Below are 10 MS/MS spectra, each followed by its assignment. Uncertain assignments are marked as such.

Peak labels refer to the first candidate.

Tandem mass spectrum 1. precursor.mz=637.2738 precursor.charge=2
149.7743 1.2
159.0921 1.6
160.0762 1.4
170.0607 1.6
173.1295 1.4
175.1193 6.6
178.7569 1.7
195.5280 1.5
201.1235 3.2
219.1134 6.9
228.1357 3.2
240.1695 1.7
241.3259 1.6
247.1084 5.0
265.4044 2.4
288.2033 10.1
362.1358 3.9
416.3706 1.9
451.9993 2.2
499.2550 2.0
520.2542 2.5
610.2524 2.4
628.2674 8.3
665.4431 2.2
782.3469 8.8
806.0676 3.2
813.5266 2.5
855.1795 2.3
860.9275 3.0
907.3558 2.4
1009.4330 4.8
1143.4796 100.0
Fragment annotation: -
Match: no peptide assigned

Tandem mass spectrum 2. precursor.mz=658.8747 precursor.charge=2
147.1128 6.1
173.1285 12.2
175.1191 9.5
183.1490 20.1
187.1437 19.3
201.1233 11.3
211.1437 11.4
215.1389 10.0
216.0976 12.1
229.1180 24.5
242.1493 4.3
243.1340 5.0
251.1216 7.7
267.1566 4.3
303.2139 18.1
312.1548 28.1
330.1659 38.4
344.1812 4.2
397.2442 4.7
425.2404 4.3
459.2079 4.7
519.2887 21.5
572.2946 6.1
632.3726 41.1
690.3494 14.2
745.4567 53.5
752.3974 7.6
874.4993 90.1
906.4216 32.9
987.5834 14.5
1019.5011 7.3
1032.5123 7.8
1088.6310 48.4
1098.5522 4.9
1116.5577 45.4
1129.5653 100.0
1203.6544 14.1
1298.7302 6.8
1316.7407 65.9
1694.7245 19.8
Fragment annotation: -
Match: unknown

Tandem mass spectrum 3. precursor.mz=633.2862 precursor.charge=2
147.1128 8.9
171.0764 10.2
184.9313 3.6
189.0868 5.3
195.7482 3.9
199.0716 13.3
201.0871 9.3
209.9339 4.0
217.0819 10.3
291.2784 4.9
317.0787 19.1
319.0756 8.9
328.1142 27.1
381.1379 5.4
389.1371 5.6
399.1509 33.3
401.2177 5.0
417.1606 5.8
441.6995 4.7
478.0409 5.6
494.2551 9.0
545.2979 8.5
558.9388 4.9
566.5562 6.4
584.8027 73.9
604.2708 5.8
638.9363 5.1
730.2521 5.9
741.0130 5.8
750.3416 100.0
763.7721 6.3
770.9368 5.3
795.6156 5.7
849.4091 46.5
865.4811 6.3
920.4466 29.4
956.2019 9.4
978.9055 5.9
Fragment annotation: -
Match: no reliable match

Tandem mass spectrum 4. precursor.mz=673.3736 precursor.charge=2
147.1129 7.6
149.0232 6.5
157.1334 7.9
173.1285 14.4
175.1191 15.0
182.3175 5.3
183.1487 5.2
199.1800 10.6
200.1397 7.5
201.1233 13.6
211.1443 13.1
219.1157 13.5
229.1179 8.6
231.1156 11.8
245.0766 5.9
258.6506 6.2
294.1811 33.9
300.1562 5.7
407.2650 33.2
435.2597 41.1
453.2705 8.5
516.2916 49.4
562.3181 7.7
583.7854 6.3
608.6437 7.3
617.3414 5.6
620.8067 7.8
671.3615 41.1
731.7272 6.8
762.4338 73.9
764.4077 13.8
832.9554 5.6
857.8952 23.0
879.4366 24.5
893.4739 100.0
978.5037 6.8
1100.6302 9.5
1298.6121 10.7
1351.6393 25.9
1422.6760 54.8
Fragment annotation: {"y_1": 147.1129, "b_4-H2O": 435.2597, "b_4": 453.2705, "y_5": 562.3181, "y_7": 762.4338, "y_8": 893.4739}
Match: EPLLMSISTNLK 65%

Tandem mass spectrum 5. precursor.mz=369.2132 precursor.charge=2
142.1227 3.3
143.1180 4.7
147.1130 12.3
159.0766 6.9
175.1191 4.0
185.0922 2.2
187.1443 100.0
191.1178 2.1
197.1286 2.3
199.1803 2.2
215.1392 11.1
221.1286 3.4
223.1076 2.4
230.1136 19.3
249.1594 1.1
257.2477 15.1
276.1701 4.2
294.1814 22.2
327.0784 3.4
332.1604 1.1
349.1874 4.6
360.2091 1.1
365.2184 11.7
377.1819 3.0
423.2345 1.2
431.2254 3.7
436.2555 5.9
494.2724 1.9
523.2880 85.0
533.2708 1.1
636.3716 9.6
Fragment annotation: {"y_1": 147.1130, "int SA": 159.0766, "a_2": 187.1443, "b_2-H2O": 197.1286, "b_2": 215.1392, "int SAA": 230.1136, "y_2-H2O": 276.1701, "y_2": 294.1814, "precursor-H2O^2+": 360.2091, "y_3": 365.2184, "int SAAF": 377.1819, "y_4": 436.2555, "y_5": 523.2880, "y_6": 636.3716}
Match: TLSAAFK 95%
Molecular formula: C34H56N8O10
Precursor mass error: -0.1 ppm
Matched intensity: 84%
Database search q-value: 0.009

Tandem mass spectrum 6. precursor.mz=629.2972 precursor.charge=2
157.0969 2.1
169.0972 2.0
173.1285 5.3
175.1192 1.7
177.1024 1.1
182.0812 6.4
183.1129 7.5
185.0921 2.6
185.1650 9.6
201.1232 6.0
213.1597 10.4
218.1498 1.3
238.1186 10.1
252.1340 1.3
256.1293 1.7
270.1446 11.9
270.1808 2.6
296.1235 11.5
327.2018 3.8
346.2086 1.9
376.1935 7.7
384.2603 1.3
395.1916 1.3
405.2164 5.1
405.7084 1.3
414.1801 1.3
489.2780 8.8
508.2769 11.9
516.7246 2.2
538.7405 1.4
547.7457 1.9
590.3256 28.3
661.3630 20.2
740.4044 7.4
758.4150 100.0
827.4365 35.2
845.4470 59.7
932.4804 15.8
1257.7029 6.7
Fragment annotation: {"y_1": 175.1192, "y_4": 376.1935, "y_5": 489.2780, "y_8": 740.4044}
Match: (+42.01)-M(+15.99)EAQPPGLGSGR 40%

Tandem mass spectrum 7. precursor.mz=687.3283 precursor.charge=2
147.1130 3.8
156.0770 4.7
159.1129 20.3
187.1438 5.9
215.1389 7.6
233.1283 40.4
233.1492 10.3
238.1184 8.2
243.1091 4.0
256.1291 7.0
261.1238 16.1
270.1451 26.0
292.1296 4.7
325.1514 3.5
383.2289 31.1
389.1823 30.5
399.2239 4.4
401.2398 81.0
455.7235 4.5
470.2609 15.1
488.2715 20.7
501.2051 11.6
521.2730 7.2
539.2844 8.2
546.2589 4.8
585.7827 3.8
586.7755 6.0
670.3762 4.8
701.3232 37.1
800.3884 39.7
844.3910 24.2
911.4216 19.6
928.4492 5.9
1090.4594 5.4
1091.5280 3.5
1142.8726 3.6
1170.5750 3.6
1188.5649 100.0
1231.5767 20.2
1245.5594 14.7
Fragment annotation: -
Match: none found

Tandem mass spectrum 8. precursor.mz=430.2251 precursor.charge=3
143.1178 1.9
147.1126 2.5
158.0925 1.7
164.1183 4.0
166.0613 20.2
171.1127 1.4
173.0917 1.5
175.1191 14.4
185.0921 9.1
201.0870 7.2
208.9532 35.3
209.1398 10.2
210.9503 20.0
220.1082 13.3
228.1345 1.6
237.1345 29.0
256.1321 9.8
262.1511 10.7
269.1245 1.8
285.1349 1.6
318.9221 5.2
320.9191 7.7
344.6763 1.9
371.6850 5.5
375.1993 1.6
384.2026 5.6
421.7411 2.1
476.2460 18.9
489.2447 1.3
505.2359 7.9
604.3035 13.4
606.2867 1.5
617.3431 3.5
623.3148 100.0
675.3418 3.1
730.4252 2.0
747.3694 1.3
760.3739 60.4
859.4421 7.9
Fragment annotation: -
Match: unassigned

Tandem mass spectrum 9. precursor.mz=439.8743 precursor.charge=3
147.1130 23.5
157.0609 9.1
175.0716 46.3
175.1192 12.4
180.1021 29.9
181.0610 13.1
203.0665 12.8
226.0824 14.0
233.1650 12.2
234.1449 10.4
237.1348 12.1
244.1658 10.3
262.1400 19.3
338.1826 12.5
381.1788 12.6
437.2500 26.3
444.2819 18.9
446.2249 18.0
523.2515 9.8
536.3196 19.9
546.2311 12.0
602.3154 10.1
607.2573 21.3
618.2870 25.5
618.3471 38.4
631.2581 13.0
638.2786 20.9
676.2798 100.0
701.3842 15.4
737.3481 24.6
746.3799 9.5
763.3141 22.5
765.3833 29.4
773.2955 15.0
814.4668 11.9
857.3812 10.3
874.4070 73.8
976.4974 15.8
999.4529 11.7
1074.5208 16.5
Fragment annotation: {"y_1": 147.1130, "b_2-H2O": 226.0824, "y_2": 262.1400, "int TVH": 338.1826, "int TVHV": 437.2500, "y_4": 523.2515, "y_5": 638.2786, "y_6": 737.3481, "y_7-NH3": 857.3812, "y_7": 874.4070, "y_9": 1074.5208}
Match: ENTVHVDNFDK 99%
Molecular formula: C56H84N16O21
Precursor mass error: +1.0 ppm
Matched intensity: 30%
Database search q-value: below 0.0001

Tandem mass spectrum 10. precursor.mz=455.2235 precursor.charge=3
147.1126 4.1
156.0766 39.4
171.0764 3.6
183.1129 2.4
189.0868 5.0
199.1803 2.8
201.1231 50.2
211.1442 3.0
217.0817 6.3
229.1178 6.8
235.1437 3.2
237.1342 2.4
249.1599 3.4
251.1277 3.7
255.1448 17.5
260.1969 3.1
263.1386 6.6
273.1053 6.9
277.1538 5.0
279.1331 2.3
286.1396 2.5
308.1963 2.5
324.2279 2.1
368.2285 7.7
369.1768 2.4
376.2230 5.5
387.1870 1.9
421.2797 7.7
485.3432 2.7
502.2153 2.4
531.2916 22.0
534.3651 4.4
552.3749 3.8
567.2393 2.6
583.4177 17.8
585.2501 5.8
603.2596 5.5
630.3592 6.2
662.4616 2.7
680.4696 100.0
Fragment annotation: {"y_1": 156.0766, "a_2": 189.0868, "b_2": 217.0817, "y_2-H2O": 237.1342, "y_2": 255.1448, "int DIG": 286.1396, "y_3": 368.2285, "b_4-H2O": 369.1768, "int VYL": 376.2230, "b_4": 387.1870, "b_5": 502.2153, "y_4": 531.2916, "b_6-H2O": 585.2501, "b_6": 603.2596, "y_5": 630.3592}
Match: TDIGDTMVYLVH 99%
Molecular formula: C60H94N14O20S
Precursor mass error: -0.2 ppm
Matched intensity: 34%
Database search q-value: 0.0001

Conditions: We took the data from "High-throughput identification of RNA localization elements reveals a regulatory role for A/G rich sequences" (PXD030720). Sample organism: Mus musculus. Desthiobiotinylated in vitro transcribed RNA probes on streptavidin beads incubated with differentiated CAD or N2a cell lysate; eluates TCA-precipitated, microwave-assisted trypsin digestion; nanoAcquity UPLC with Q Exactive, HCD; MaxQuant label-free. The digesting enzyme was trypsin. What were the spectra measured on? Q Exactive HF. Fragment m/z values are singly charged equivalents where a charge could be assigned, and as recorded otherwise.